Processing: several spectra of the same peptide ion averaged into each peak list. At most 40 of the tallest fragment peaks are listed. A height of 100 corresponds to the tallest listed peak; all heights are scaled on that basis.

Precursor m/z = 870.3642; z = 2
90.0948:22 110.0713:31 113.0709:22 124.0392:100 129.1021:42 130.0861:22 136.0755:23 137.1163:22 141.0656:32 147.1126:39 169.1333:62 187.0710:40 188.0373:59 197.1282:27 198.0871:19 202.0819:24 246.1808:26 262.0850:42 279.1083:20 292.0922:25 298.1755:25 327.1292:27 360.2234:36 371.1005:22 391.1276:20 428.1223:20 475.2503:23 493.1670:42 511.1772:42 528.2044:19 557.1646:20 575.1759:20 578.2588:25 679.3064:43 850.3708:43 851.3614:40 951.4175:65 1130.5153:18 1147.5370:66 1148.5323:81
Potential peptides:
  GM(+15.99)GESN(+0.98)PVTGNTCDNVK	high
Mods: oxidation on M2 and deamidation on N6 | Formula: C67H110N20O30S2 | Theoretical neutral mass: 1738.7138 Da | Share of listed intensity explained: 54% | From protein: Outer membrane protein A (ompA, P0A910) | Residues: 299-315
Fragment ions: y1-H2O (129.1021), y1-NH3 (130.0861), b2-CH4SO (141.0656), y1 (147.1126), b3-CH4SO (198.0871), y2 (246.1808), b3 (262.0850), int PVT (298.1755), b4-CH4SO (327.1292), y3 (360.2234), b4 (391.1276), y4 (475.2503), b6-H2O (575.1759), y5 (578.2588), y6 (679.3064), y8 (850.3708), y8 M+1 (851.3614), y9 (951.4175), y11-NH3 (1130.5153), y11 (1147.5370), y11 M+1 (1148.5323)

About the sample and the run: Source organism: Escherichia coli. Dissociation method: HCD.